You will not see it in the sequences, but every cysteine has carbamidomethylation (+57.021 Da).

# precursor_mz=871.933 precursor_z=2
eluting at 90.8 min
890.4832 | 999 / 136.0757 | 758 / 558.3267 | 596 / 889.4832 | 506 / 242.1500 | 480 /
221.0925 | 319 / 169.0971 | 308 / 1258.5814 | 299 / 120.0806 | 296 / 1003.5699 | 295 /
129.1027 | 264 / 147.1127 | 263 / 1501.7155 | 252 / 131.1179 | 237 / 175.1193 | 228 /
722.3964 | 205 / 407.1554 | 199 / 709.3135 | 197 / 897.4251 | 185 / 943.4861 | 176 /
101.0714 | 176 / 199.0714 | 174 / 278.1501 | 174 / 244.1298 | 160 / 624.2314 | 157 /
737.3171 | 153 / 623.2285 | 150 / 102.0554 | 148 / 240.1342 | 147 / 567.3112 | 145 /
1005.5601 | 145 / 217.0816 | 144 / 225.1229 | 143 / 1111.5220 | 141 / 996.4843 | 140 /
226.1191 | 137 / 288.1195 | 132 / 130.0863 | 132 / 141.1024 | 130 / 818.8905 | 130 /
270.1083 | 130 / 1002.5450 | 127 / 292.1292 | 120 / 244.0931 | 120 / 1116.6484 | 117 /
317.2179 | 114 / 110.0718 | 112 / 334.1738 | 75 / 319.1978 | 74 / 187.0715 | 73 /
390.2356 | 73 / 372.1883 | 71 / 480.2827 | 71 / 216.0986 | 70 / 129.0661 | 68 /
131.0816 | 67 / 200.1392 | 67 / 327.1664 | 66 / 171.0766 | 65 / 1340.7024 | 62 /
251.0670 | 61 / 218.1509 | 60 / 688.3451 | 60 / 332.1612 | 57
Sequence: IQSGVFDVSNESYGIK [99%]
Modifications: none; Calculated monoisotopic mass: 1741.8523 Da; Cleavages seen: 9 of 15; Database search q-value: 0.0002; From protein: Uncharacterized protein (D9Q98_001584, A0A9D4TUV4); Organism: Chlorella vulgaris; Precursor neutral mass: 1741.851 Da
Explained peaks: {"immonium Q": 101.07, "immonium E": 102.06, "immonium F": 120.08, "y1-18": 129.10, "y1-17": 130.09, "immonium Y": 136.08, "y1": 147.11, "b2-17": 225.12, "int SGV-18": 226.12, "b2": 242.15, "int SGV": 244.13, "y3": 317.22, "int YGI": 334.17, "int QSGV": 372.19, "y4": 480.28, "y5": 567.31, "y8": 897.43, "y9": 996.48, "y10": 1111.52, "y11": 1258.58, "y14": 1501.72}

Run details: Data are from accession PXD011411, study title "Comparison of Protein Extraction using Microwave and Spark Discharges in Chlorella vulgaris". Source species: Chlorella vulgaris. Recorded for this sample: material: whole cells; treatment: spark discharge; extract: pellet; time: directly processed. Proteins were cut into peptides with trypsin. Which instrument and fragmentation? Q Exactive and HCD.